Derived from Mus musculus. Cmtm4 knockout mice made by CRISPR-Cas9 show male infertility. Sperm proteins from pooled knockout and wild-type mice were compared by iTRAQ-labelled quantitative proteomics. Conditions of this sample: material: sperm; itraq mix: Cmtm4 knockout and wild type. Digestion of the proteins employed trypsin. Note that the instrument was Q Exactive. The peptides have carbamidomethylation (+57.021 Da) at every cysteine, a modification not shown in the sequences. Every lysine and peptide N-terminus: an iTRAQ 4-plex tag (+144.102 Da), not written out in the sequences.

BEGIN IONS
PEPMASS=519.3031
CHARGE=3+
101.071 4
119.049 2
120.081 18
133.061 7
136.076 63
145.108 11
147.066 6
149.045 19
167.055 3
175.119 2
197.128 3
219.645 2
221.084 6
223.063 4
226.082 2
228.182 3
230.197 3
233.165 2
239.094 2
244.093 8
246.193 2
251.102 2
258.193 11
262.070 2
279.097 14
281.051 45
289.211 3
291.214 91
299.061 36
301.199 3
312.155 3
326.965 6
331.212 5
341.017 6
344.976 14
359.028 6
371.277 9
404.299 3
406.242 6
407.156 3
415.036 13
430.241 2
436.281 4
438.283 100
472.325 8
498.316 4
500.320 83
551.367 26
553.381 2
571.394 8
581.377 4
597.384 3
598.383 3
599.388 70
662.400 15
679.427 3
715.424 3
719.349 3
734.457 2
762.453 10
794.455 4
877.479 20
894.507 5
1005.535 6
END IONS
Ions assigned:
101.071: Q immonium
120.081: F immonium
136.076: Y immonium
145.108: tag ion
219.645: y2++
230.197: a1
244.093: internal DQ
251.102: internal YD-CO
258.193: b1
279.097: internal YD
291.214: y1
371.277: b2
407.156: internal YDQ
438.283: y2
472.325: a3
500.320: b3
551.367: y3
571.394: a4
581.377: b4-H2O
599.388: b4
662.400: y4-NH3
679.427: y4
734.457: a5
762.453: b5
794.455: y5
877.479: b6
1005.535: b7
ID: LLEVYDQLFK (0.99)
Formula: C69[13C]6H118N14[15N]2O19; Calculated mass: 1554.8901 Da; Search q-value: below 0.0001; Protein: Nuclear pore complex protein Nup155 (Nup155, Q99P88); Precursor neutral mass: 1554.887 Da; Residues whose order the peaks leave open: none